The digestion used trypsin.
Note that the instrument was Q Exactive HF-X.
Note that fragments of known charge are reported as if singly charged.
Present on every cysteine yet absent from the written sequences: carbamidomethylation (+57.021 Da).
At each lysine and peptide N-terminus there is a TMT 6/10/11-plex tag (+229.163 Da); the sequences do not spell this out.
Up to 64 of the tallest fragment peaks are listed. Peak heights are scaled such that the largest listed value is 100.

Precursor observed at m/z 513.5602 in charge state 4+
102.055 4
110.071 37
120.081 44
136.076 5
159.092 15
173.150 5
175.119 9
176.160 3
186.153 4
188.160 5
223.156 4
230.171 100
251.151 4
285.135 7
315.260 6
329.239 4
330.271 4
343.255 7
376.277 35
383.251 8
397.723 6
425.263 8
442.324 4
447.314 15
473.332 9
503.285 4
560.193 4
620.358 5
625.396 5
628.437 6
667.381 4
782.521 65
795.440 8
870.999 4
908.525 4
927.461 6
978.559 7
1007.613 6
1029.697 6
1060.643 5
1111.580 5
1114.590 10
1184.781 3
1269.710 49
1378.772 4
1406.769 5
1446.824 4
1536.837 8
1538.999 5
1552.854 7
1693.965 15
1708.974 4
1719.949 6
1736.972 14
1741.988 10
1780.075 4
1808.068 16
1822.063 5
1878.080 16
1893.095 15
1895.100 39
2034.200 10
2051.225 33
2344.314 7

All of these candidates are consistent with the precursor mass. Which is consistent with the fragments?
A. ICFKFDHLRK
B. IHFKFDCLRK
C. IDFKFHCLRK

Candidate A. Per candidate, the matched b and y ions number 8 for A, 4 for B and 4 for C.

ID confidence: near certain, 99%
Peak assignments: y1 +K 376.277, y4 +HLR 782.521, y9 1708.974, b1 +I 343.255, b2 +C 503.285, b4 +FK 1007.613, b6 +FD 1269.710, b7 +H 1406.769, y3-NH3 628.437, y4-NH3(2+) 383.251, a1 315.260, a7 1378.772, prec 2051.225, internal KFD 620.358, imm. H 110.071, imm. F 120.081, whole tag 230.171